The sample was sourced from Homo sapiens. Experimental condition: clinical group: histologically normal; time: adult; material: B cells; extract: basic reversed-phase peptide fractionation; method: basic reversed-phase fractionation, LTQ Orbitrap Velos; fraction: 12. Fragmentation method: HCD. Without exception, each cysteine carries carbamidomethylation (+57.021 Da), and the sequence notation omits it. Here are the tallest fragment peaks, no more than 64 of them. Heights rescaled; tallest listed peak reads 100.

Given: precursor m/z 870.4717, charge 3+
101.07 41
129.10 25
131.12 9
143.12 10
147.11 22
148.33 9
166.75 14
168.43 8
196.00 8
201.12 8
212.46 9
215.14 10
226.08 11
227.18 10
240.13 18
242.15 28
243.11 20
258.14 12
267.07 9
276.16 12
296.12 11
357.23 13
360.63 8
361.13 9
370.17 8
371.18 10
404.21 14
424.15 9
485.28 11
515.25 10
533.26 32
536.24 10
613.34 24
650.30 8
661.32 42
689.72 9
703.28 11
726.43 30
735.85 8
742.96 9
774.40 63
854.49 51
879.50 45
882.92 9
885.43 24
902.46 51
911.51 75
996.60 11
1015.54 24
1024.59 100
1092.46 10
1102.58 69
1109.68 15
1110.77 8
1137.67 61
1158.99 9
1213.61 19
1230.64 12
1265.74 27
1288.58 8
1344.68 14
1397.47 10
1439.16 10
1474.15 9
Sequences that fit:
  TRVQQLQGLLQNQSLQLQEQEK 99%
Mods: none
Formula: C110H189N35O38
Calculated monoisotopic mass: 2608.3933 Da
Mass error: -0.0 ppm
Share of listed intensity explained: 74%
Organism: Homo sapiens
Neutral mass: 2608.393 Da
Interpreted peaks: 101.07: imm(Q) | 129.10: y1-H2O | 147.11: y1 | 201.12: internal-SL | 227.18: internal-LL | 242.15: internal-QL | 243.11: internal-QN | 258.14: y2-H2O | 276.16: y2 | 357.23: b3 | 404.21: y3 | 485.28: b4 | 515.25: y4-H2O | 533.26: y4 | 613.34: b5 | 661.32: y5 | 726.43: b6 | 774.40: y6 | 854.49: b7 | 885.43: y7-NH3 | 902.46: y7 | 911.51: b8 | 996.60: a9 | 1015.54: y8 | 1024.59: b9 | 1102.58: y9 | 1109.68: a10 | 1137.67: b10 | 1213.61: y10-NH3 | 1230.64: y10 | 1265.74: b11 | 1344.68: y11